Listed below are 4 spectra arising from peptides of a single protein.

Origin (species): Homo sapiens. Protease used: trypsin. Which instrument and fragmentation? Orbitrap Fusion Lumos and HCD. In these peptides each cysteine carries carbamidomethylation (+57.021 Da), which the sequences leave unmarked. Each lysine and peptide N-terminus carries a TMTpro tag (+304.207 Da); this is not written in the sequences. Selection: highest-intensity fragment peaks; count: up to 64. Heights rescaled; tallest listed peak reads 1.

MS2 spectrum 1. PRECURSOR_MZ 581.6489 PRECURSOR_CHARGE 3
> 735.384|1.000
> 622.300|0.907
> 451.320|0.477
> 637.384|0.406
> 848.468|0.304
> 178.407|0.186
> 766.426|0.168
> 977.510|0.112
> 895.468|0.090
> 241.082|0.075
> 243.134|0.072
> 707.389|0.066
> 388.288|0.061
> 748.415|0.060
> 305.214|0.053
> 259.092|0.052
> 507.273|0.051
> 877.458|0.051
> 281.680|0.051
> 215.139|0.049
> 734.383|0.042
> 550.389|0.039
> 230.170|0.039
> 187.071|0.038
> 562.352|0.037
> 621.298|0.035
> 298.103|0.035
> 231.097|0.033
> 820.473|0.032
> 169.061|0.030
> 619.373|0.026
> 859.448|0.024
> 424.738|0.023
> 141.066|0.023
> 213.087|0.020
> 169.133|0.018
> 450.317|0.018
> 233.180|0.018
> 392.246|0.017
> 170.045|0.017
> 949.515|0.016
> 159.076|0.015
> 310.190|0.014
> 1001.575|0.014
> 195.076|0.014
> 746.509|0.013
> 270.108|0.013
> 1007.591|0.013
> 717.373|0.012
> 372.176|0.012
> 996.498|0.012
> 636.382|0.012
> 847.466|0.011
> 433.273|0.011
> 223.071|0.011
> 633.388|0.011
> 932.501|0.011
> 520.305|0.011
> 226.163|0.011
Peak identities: internal EG-CO at 159.076, internal EG-H2O at 169.061, internal EG at 187.071, internal LE-CO at 215.139, y1^2 at 226.163, internal EE-CO at 231.097, internal EE-H2O at 241.082, internal LE at 243.134, internal EE at 259.092, y2-H2O^2 at 281.680, intact tag at 305.214, y3-H2O^2 at 310.190, internal LEE at 372.176, b1 at 392.246, y1 at 451.320, b2 at 507.273, y2-H2O at 562.352, y3-H2O at 619.373, b3 at 622.300, y3 at 637.384, a4 at 707.389, b4-H2O at 717.373, b4 at 735.384, y4-H2O at 748.415, y4 at 766.426, a5 at 820.473, b5 at 848.468, y5-H2O at 877.458, y5 at 895.468, a6 at 949.515, b6 at 977.510
Proposed peptide: SDDILEEGEK - 0.99

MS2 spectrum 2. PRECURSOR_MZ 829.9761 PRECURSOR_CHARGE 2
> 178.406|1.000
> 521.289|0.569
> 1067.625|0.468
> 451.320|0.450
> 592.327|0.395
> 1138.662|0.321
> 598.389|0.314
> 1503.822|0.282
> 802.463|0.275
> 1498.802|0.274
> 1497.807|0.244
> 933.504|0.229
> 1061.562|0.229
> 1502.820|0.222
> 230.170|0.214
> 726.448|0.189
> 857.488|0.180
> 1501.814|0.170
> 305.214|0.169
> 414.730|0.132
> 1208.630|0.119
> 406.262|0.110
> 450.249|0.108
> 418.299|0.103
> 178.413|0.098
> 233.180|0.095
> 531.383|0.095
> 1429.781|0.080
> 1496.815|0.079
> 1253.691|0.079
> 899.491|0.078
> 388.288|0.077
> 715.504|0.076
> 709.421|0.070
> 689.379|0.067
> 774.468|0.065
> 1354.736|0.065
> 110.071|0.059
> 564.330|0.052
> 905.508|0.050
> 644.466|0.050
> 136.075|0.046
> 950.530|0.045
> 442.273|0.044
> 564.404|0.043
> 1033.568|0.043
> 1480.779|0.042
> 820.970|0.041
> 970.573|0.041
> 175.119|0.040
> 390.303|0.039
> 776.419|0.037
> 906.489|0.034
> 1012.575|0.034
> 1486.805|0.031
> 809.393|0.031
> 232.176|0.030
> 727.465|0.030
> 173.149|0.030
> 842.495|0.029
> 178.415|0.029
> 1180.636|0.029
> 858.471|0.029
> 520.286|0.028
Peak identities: intact tag at 305.214, b1 at 406.262, y1 at 451.320, b2 at 521.289, a3 at 564.330, b3 at 592.327, y2 at 598.389, b4 at 689.379, y3-NH3 at 709.421, y3 at 726.448, a5 at 774.468, b5 at 802.463, p-H2O^2 at 820.970, y4 at 857.488, a6 at 905.508, b6 at 933.504, y5 at 970.573, a7 at 1033.568, b7 at 1061.562, y6 at 1067.625, y7 at 1138.662, a8 at 1180.636, b8 at 1208.630, y8 at 1253.691
Proposed peptide: TDAPLMQFK - 0.99

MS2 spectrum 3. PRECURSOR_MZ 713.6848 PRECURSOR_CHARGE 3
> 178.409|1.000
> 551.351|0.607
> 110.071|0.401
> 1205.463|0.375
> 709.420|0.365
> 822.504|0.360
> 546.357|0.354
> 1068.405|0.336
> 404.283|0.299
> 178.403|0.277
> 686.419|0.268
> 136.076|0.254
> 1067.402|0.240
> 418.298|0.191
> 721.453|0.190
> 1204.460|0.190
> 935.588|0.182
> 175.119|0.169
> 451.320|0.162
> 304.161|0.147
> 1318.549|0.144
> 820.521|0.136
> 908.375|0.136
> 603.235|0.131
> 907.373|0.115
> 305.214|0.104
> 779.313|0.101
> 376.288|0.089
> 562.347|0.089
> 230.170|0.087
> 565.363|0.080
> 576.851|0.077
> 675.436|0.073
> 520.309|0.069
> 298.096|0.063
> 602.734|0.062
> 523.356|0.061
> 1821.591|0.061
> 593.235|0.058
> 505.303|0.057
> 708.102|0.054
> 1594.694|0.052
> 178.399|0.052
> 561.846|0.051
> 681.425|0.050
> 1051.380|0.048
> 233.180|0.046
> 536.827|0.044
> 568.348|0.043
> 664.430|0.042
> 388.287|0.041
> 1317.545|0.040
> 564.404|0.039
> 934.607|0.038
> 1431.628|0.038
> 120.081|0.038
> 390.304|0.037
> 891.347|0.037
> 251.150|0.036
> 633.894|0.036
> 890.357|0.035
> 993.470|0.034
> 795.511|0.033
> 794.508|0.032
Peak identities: immonium H at 110.071, immonium Y at 136.076, y1 at 175.119, y2 at 304.161, intact tag at 305.214, a1 at 390.304, b1 at 418.298, b6^2 at 536.827, b2 at 546.357, y4 at 593.235, y8^2 at 602.734, a3 at 681.425, b3 at 709.420, y5 at 779.313, a4 at 794.508, b4 at 822.504, y6 at 907.373, b5 at 935.588, y7 at 1067.402, y8 at 1204.460, y9 at 1317.545
Proposed peptide: IQYLIHCQWCEER - 0.99

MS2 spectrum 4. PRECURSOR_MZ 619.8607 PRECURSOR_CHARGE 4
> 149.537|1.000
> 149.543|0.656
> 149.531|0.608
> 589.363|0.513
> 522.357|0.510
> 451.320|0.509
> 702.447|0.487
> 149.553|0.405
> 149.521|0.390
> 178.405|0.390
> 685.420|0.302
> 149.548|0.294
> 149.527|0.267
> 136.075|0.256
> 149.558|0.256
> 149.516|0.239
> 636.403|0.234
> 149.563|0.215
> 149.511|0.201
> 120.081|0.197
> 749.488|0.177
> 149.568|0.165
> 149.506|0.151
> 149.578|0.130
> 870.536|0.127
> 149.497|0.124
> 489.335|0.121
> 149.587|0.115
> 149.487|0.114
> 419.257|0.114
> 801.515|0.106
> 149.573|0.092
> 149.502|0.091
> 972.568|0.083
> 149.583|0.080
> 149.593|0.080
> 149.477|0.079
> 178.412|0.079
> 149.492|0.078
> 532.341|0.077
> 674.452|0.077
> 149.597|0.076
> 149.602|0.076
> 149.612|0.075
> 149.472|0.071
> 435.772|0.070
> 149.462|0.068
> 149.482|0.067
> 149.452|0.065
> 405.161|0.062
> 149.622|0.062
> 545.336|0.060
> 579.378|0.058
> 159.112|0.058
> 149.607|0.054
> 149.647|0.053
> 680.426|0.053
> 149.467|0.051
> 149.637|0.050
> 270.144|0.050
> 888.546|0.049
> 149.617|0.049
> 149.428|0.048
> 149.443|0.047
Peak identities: immonium Y at 136.075, internal TSTD at 405.161, b1 at 419.257, y1 at 451.320, y2 at 522.357, b2 at 532.341, b3 at 589.363, a4 at 674.452, y3 at 685.420, b4 at 702.447, b5 at 801.515, b6-H2O at 870.536, b6 at 888.546, y6 at 972.568
Proposed peptide: NLGIVSVTSTDISSLYAK - 0.99

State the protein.
tRNA (guanine(27)-N(2))-dimethyltransferase (TRMT1L, Q7Z2T5).

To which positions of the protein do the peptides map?
SDDILEEGEK (337-346), NLGIVSVTSTDISSLYAK (391-408), IQYLIHCQWCEER (482-494), TDAPLMQFK (677-685).

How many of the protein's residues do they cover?
50 of 733 residues, which is 7%.